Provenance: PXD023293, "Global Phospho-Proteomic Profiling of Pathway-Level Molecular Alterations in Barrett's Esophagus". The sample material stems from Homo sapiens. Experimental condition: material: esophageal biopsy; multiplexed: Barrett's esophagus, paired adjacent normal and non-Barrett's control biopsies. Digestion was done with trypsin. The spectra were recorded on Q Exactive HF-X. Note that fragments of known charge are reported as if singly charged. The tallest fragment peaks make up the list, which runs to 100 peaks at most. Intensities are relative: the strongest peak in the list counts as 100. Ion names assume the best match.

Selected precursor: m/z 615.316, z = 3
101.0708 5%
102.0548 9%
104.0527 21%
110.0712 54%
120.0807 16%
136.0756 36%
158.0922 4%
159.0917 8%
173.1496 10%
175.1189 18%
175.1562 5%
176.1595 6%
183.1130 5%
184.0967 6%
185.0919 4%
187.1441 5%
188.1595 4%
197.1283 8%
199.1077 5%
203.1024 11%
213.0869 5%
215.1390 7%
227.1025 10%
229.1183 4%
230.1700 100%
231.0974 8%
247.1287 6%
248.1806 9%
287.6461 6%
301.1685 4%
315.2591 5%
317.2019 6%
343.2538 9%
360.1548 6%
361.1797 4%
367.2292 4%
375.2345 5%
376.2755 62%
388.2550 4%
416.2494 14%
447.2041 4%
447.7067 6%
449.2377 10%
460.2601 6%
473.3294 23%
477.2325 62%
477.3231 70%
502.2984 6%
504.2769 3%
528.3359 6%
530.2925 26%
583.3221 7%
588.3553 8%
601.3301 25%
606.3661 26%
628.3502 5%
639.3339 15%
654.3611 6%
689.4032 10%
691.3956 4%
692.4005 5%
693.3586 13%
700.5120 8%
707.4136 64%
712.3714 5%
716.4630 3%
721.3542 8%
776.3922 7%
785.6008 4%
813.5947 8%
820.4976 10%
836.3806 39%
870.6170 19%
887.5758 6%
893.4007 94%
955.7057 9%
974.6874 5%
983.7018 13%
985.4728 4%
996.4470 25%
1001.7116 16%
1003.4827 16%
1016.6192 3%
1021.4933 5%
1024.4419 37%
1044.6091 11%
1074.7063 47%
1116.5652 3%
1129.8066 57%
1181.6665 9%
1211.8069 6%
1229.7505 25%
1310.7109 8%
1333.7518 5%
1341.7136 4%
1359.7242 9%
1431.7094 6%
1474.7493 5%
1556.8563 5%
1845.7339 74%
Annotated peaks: y1+ +K[TMT6plex] at 376.2755; y2+ +T at 477.3231; y3+ +E at 606.3661; y4+ +T at 707.4136; y5+ +I at 820.4976; b1+ +[TMT6plex]-S at 317.2019; b2+ +C[Carbamidomethyl] at 477.2325; b4+ +PF at 721.3542; b5+ +D at 836.3806; b6+ +G at 893.4007; b7+ +M at 1024.4419; y3-H2O+ at 588.3553; y4-H2O+ at 689.4032; a2+ at 449.2377; a4+ at 693.3586; a7+ at 996.4470; internal-PFD at 360.1548; Imm-E at 102.0548; Imm-M at 104.0527; Imm-F at 120.0807; cleaved tag at 230.1700
Putative peptide: [TMT6plex]-SC[Carbamidomethyl]PFDGMITETK[TMT6plex], probability 99%
Intensity explained: 45%
Bond coverage: 10 of 11
Protein: T-complex protein 1 subunit theta (CCT8, P50990)
Position in protein: 243-254
Precursor neutral mass: 1842.926 Da
Specificity: one end was not made by the enzyme
Residues whose order the peaks leave open: P3-F4